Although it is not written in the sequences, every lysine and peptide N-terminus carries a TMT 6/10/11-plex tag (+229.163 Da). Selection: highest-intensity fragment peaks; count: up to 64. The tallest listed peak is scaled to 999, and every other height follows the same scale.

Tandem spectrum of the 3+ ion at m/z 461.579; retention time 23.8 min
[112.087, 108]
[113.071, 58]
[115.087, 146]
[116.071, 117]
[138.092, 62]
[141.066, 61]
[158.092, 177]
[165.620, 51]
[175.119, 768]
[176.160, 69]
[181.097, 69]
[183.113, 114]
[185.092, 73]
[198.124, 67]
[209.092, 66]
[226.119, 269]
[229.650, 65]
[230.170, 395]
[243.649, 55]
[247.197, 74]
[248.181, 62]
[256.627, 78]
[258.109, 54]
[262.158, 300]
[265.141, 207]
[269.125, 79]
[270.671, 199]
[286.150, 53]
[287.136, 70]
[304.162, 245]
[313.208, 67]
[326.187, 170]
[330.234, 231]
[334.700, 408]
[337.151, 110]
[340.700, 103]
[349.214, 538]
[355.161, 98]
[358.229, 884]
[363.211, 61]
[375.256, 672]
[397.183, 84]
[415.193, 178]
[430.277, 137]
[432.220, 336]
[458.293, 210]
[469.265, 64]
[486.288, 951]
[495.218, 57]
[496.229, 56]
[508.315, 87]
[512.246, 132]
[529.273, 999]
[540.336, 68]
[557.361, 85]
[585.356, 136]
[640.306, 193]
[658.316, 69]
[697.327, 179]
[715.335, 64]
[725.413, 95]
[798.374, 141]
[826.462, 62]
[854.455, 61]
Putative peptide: QQVT(-18.01)GEPQER
Confidence: 90%
Other candidates: -
Source protein: Alpha-hemoglobin-stabilizing protein (AHSP, Q9NZD4)
Protein's organism: Homo sapiens
Neutral mass: 1381.715 Da
Residues whose order the peaks leave open: none
Interpreted peaks:
| m/z | ion |
|---|---|
| 112.087 | imm(R-NH3) |
| 113.071 | int T(-18.01)G-CO |
| 141.066 | int T(-18.01)G |
| 158.092 | y1-NH3 |
| 175.119 | y1 |
| 183.113 | int VT(-18.01) |
| 198.124 | int PQ-CO |
| 226.119 | int PQ |
| 230.170 | cleaved tag |
| 256.627 | y4-NH3(2+) |
| 258.109 | int QE |
| 265.141 | y4(2+) |
| 286.150 | y2-H2O |
| 287.136 | y2-NH3 |
| 304.162 | y2 |
| 330.234 | a1 |
| 337.151 | int EPQ-H2O |
| 355.161 | int EPQ |
| 358.229 | b1 |
| 415.193 | y3-NH3 |
| 432.220 | y3 |
| 458.293 | a2 |
| 469.265 | b2-NH3 |
| 486.288 | b2 |
| 512.246 | y4-NH3 |
| 529.273 | y4 |
| 557.361 | a3 |
| 585.356 | b3 |
| 640.306 | y5-H2O |
| 658.316 | y5 |
| 697.327 | y6-H2O |
| 715.335 | y6 |
| 725.413 | b5 |
| 798.374 | y7 |
| 826.462 | a6 |
| 854.455 | b6 |

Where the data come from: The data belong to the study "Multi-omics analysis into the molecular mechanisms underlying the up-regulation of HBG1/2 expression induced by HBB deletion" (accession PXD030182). Organism of origin: Homo sapiens. Sample conditions: strain: HUDEP2; material: cells; mixed conditions: wild type and HBB knockout. Digested with trypsin. Run on LTQ Orbitrap, fragmented with HCD.